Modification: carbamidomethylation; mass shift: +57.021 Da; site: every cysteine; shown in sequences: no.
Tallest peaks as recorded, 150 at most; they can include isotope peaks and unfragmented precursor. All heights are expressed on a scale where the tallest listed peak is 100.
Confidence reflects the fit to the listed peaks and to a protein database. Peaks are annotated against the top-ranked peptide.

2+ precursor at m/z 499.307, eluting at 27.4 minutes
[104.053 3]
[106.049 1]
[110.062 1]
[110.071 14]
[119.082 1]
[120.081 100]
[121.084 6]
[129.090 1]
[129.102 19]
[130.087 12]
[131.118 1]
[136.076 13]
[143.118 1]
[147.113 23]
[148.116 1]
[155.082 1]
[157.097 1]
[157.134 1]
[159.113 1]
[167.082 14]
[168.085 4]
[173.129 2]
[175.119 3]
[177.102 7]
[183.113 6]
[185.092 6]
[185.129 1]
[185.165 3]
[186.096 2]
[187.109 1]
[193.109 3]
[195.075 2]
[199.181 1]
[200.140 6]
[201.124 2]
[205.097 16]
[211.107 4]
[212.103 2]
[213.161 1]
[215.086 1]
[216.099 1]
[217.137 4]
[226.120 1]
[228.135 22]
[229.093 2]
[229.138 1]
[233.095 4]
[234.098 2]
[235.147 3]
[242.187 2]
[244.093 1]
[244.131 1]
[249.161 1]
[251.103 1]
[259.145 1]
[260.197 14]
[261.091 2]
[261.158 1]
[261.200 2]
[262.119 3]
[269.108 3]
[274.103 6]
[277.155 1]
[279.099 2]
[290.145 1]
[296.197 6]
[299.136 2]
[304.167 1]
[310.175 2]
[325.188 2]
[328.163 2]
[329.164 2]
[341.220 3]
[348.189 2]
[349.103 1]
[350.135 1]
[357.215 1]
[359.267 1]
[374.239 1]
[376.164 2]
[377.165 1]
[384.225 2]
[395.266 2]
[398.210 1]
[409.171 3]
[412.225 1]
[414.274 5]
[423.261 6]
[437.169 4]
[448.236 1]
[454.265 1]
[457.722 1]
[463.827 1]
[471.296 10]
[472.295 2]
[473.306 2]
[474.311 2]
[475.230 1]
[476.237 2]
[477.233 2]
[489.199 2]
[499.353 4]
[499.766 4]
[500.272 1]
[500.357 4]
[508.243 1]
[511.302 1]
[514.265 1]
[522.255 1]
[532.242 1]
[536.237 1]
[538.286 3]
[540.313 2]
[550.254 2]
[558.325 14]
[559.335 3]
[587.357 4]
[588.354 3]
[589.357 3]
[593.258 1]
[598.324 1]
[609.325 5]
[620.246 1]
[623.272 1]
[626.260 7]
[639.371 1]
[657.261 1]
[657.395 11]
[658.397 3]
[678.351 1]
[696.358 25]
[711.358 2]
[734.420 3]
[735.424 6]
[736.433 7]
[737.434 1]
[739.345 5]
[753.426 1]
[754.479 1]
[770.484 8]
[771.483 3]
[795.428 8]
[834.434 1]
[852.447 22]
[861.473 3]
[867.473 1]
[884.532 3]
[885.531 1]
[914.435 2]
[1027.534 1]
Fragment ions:
ion	m/z
y1+ +K	147.113
y2+ +L	260.197
y3+ +N	374.239
y4+ +P	471.296
y5+ +S	558.325
y6+ +V	657.395
y7+ +I	770.484
b2+ +LN	228.135
b3+ +I	341.220
y1-H2O+	129.102
y1-NH3+	130.087
y2-H2O+	242.187
y3-NH3+	357.215
y4-NH3+	454.265
y5-H2O+	540.313
b2-NH3+	211.107
b4-NH3+	423.261
a2+	200.140
internal-SPN	299.136
internal-PNL	325.188
y1+ isotope	148.116
b2+ isotope	229.138
y2+ isotope	261.200
y4+ isotope	472.295
y6+ isotope	658.397
y7+ isotope	771.483
Peptide call: LNIVSPNLK (99%)
Monoisotopic mass: 996.5968 Da; Intensity explained: 27%; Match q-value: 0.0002; Order not fixed by the main ion series: L1-N2

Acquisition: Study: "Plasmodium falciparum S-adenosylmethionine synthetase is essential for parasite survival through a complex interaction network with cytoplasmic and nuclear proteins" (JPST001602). Sample details: organism: Plasmodium falciparum; strain: NF54; extract: streptavidin pull-down of biotinylated proteins; method: nanoLC-MS/MS Orbitrap Exploris 480 DDA positive mode. Protein cleavage by trypsin. Fragmentation type: HCD.